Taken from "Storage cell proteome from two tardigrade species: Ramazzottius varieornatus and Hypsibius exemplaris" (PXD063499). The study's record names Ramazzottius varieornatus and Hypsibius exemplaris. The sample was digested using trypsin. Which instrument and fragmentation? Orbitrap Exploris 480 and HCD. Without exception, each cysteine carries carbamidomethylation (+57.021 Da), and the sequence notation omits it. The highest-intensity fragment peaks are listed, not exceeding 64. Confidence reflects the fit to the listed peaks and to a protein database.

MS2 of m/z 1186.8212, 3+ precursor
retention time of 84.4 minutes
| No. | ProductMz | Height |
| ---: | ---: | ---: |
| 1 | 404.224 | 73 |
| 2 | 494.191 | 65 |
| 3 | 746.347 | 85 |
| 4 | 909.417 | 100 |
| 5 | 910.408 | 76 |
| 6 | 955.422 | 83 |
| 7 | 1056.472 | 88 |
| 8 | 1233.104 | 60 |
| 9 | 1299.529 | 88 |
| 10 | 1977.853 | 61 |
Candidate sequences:
1. RM(+15.99)VEDVYSLDQNDDGEDFDNETDDSSFQTR (60%)
Annotated peaks: {"404.224": "y3+", "746.347": "b6+", "909.417": "b7+", "955.422": "y8+", "1056.472": "y9+", "1299.529": "y11+"}